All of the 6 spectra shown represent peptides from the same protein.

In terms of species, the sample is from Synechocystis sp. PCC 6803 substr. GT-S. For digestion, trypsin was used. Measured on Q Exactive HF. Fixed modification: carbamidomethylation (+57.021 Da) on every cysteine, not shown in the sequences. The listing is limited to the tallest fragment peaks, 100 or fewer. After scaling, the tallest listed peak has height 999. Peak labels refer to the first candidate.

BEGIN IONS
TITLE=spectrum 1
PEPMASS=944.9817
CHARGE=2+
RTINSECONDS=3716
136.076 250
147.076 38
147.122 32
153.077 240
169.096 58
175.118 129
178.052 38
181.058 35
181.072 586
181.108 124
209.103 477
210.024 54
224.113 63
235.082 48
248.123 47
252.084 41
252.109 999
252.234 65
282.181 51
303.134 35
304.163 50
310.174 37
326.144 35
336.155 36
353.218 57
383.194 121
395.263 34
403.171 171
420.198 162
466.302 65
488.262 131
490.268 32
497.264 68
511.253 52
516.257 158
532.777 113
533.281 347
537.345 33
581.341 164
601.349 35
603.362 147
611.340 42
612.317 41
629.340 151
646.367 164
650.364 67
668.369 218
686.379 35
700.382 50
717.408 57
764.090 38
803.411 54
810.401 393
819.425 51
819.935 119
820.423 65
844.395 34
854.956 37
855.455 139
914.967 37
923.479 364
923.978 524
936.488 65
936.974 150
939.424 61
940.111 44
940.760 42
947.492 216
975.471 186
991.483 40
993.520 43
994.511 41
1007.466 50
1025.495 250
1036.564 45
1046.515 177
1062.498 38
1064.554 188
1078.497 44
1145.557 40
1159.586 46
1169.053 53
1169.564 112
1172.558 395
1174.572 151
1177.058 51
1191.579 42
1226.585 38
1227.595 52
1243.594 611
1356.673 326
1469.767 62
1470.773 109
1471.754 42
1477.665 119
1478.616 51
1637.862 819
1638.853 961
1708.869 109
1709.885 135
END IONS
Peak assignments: 252.11 b2, 1638.85 y15 isotope, 1637.86 y15, 1243.59 y11, 181.07 b1, 1172.56 y10, 810.40 y7, 533.28 b5, 1356.67 y12, 1025.50 y9, 136.08 Imm-Y, 153.08 a1, 947.49 b9-H2O, 646.37 b6, 420.20 b4, 1709.89 y16 isotope, 1470.77 y13 isotope, 1708.87 y16, 466.30 internal PALLA, 224.11 a2, 1469.77 y13, 169.10 internal AP, 717.41 b7, 353.22 internal APAL, 1227.60 y11-NH3 isotope, 511.25 y4, 282.18 internal PAL, 819.43 y15++, 1007.47 y9-H2O, 1159.59 b11-NH3, 1226.59 y11-NH3, 854.96 y16++, 310.17 y2, 395.26 internal PALL
Top hit: [Carbamyl]-HAPALLAFTNPTTNSYK - 0.85; else something else - 0.15

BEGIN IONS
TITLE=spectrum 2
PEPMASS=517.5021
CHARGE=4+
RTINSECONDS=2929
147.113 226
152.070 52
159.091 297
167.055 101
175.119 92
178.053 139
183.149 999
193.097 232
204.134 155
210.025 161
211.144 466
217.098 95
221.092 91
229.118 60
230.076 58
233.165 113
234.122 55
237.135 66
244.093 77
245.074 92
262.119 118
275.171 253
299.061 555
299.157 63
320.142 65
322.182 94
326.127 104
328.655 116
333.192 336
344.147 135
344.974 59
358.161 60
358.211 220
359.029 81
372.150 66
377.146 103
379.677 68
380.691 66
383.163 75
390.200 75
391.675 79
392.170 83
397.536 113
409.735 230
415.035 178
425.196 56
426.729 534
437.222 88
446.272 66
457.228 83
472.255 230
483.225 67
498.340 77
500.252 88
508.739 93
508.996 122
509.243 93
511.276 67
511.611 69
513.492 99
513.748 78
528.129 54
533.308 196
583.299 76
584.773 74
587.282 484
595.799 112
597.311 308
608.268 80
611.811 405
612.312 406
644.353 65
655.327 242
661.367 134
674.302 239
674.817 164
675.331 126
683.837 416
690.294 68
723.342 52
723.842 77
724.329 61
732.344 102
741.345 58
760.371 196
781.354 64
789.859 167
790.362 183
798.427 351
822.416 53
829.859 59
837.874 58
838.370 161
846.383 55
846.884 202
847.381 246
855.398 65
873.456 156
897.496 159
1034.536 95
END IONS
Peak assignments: 183.15 a2, 587.28 b5, 211.14 b2, 683.84 y12++, 612.31 y10++ isotope, 611.81 y10++, 798.43 y6, 333.19 y2, 159.09 Imm-W, 847.38 y15-NH3++ isotope, 655.33 y11++, 472.26 b4, 147.11 y1, 358.21 b3, 846.88 y15-NH3++, 533.31 y4, 790.36 y14-NH3++ isotope, 789.86 y14-NH3++, 897.50 y7, 661.37 y5, 675.33 y12-NH3++, 262.12 internal FN, 326.13 internal GMH, 377.15 internal FND, 732.34 y13-NH3++, 322.18 y5-H2O++, 437.22 y11+++, 583.30 y9++, 446.27 y3, 237.14 internal HV, 855.40 y15++, 230.08 internal ND, 425.20 internal GMHV, 234.12 internal FN-CO, 846.38 y15-H2O++
Top hit: PIFNDNGSGMHVHQSLWK - 0.99

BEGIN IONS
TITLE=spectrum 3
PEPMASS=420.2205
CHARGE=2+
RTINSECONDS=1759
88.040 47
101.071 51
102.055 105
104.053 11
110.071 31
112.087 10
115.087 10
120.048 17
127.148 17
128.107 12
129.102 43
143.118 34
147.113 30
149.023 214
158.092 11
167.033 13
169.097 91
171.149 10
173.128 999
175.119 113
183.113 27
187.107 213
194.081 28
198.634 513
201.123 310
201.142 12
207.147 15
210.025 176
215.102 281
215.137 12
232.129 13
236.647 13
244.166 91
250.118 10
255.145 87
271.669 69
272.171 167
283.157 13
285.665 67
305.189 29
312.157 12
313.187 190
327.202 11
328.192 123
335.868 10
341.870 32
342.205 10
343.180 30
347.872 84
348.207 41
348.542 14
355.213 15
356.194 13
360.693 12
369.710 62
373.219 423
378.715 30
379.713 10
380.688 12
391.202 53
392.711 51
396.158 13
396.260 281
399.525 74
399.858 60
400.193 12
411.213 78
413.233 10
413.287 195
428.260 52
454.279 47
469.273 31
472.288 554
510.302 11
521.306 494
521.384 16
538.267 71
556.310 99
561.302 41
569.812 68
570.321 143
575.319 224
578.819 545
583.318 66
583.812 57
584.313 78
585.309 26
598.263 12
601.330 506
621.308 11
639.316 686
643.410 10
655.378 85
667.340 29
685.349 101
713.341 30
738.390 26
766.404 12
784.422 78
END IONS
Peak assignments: 173.13 a2, 639.32 y5, 201.12 b2, 575.32 y5-CH4SO, 244.17 y2, 411.21 prec-H2O++, 538.27 y4, 391.20 y3, 129.10 y1-H2O, 147.11 y1, 183.11 b2-H2O, 738.39 y6, 396.16 internal TFM[Oxidation], 360.69 y6-H2O++, 327.20 y3-CH4SO, 104.05 Imm-M, 621.31 y5-H2O
Top hit: TVTFM[Oxidation]PK - 0.99

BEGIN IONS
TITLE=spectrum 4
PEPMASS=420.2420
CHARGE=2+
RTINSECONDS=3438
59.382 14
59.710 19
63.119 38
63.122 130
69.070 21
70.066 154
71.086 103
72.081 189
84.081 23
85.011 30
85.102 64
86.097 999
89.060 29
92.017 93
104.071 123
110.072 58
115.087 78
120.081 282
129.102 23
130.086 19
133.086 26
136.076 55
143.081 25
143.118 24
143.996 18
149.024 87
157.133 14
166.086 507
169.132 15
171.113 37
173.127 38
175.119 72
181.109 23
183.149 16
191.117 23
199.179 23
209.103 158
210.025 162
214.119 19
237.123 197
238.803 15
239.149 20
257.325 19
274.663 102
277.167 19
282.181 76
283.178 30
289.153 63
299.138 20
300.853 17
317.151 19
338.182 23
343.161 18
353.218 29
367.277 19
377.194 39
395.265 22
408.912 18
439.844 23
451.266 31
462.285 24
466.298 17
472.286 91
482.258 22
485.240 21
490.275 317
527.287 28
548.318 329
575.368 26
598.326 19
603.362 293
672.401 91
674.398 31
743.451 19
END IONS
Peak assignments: 86.10 Imm-L/I, 166.09 y1, 490.28 b5, 603.36 b6, 120.08 Imm-F, 237.12 y2, 209.10 b2, 70.07 Imm-P, 282.18 internal PAL, 110.07 Imm-H, 377.19 b4, 674.40 b7, 353.22 internal APAL, 575.37 a6, 462.29 a5, 181.11 a2, 395.27 internal PALL
Top hit: HAPALLAF - 0.95

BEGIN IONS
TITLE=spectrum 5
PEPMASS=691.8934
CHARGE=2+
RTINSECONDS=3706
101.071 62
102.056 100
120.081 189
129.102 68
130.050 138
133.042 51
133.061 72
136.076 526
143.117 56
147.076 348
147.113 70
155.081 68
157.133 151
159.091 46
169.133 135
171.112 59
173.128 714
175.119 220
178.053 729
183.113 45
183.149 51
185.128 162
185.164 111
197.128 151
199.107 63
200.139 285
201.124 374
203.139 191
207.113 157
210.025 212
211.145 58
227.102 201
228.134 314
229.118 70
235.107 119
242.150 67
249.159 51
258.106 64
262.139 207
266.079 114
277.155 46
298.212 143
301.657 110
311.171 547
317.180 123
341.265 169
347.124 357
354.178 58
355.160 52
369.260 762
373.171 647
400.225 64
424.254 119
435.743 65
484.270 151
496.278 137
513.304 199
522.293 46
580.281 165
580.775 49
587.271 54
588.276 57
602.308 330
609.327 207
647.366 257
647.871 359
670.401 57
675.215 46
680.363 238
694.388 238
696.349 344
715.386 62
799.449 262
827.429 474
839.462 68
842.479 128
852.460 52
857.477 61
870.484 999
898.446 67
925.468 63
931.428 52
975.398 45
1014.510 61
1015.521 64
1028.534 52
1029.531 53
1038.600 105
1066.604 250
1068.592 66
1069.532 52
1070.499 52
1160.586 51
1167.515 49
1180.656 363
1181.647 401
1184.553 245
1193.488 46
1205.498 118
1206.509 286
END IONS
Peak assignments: 870.48 b8, 369.26 b3, 311.17 internal PVN, 1180.66 b11, 647.87 b12++ isotope, 696.35 y7-NH3, 799.45 b7, 647.37 b12++, 1066.60 b10, 513.30 y5, 203.14 y2, 120.08 Imm-F, 341.27 a3, 185.13 y2-H2O, 484.27 b9++, 496.28 y5-NH3, 317.18 y3, 424.25 internal PVNL, 1038.60 a10, 102.06 Imm-E, 435.74 b8++, 1015.52 y10 isotope, 400.23 b7++, 1014.51 y10, 670.40 b6, 852.46 b8-H2O
Top hit: RLVPGFEAPVNLA - 0.99

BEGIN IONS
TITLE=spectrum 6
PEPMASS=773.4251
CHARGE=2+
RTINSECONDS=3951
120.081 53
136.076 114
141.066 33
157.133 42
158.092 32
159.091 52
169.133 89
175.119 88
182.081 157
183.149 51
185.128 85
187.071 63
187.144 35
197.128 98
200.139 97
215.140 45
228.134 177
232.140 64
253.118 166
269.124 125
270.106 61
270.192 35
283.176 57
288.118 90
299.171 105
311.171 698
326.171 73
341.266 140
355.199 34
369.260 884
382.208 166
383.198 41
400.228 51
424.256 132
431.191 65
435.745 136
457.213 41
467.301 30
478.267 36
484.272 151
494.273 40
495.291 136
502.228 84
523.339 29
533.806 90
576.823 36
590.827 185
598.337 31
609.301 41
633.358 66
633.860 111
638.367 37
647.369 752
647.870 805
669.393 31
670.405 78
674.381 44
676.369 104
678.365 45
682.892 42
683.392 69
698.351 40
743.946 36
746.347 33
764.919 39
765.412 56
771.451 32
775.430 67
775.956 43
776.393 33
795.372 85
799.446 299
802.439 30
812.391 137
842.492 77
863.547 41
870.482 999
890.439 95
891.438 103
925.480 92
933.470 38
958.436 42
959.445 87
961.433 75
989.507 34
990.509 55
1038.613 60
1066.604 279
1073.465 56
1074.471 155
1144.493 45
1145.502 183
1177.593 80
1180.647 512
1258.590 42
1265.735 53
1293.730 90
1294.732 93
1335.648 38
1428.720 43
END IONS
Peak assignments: 870.48 b8, 369.26 b3, 647.87 b12++ isotope, 647.37 b12++, 311.17 internal PVN, 1180.65 b11, 799.45 b7, 1066.60 b10, 590.83 b11++, 228.13 internal NL, 382.21 internal APVN, 253.12 y2, 182.08 y1, 484.27 b9++, 341.27 a3, 435.75 b8++, 495.29 internal PVNLA, 424.26 internal PVNL, 136.08 Imm-Y, 299.17 internal NLA, 676.37 y6, 197.13 internal VP, 200.14 internal NL-CO, 1294.73 b12 isotope, 1293.73 b12, 533.81 b10++, 169.13 internal VP-CO, 185.13 internal LA, 502.23 internal PGFEA, 1177.59 y11, 670.41 b6, 842.49 a8, 431.19 internal PGFE, 1038.61 a10, 120.08 Imm-F, 1265.74 a12, 400.23 b7++, 674.38 b13-NH3++, 157.13 internal LA-CO, 682.89 b13++, 638.37 b12-H2O++, 270.19 b2, 771.45 a7, 523.34 b5
Top hit: RLVPGFEAPVNLAY - 0.99

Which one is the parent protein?
Glutamine synthetase (glnA, P77961).

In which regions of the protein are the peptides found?
TVTFMPK (255-261), PIFNDNGSGMHVHQSLWK (262-279), HAPALLAF (307-314), HAPALLAFTNPTTNSYK (307-323), RLVPGFEAPVNLA (324-336), RLVPGFEAPVNLAY (324-337).

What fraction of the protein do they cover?
They cover 56 of 473 residues (12%).